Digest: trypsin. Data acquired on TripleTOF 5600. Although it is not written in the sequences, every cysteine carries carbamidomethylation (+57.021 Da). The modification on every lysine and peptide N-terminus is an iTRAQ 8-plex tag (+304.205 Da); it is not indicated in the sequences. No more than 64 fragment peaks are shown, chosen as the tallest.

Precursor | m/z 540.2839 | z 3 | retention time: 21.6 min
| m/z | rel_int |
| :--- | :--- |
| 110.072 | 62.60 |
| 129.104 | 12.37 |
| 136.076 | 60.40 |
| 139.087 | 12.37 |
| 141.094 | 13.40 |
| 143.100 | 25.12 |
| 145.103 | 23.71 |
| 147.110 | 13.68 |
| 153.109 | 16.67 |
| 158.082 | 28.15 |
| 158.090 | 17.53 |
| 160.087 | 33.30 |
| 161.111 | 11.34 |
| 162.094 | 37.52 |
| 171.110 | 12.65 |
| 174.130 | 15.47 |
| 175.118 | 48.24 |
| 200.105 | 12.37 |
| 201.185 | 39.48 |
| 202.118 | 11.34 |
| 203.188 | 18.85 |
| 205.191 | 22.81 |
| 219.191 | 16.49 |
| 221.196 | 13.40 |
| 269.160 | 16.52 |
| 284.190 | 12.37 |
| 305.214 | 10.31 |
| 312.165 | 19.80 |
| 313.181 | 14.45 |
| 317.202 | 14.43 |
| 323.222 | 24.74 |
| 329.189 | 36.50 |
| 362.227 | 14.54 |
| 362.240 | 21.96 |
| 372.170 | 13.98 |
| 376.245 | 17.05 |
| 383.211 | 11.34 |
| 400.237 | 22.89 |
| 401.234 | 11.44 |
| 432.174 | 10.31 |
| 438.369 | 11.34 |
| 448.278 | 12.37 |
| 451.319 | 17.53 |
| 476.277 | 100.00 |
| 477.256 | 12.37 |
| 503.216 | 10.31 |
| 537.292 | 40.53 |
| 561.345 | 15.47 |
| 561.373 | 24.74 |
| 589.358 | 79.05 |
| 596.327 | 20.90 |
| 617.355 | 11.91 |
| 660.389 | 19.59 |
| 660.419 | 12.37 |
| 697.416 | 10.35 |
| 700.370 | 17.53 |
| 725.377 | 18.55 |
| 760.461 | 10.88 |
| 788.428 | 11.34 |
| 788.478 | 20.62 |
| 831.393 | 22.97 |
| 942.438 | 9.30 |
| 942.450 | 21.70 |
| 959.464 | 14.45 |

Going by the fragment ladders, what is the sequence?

In neutral form, the 3+ precursor at m/z 540.2839 has a mass of 1617.830 Da.

y series | from C-terminus | start H2O + H+ (19.018):
y1 175.118: +156.100 = R
y3 329.189: +154.071 = a gap that could be G + P
y4 400.237: +71.048 = A
y5 537.292: +137.055 = H
y7 831.393: +294.101 = a gap that could be F + M(+15.99), or M + Y
y8 959.464: +128.071 = Q
How far from the last y ion to MH+? 659.37 = a gap of unknown composition

Stepping through the b ions from the N-terminus, beginning from a proton (1.007):
b1 362.240: +361.233 = G with the terminal +304.21
b2 476.277: +114.037 = N
b3 589.358: +113.081 = L/I
b4 660.389: +71.031 = A

Partial sequence: GNLAQ(294.101 Da)HA(154.071 Da)R. Leu and Ile weigh the same, so both are written L.

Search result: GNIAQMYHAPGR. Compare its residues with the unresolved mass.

294.101: MY, 294.104 by calculation
154.071: PG, 154.074 by calculation
The whole peptide comes to 1617.835 Da, against 1617.830 measured.

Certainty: 99%
Matched peaks: Imm-H at 110.072, Imm-Y at 136.076, y1-NH3 at 158.090, y1 at 175.118, int. AQ at 200.105, whole tag at 305.214, y3-NH3 at 312.165, y3 at 329.189, b1 at 362.240, int. YHA at 372.170, y4-NH3 at 383.211, y4 at 400.237, a2 at 448.278, b2 at 476.277, y5 at 537.292, a3 at 561.373, b3 at 589.358, b4 at 660.389, y7 at 831.393, y8-NH3 at 942.438, y8 at 959.464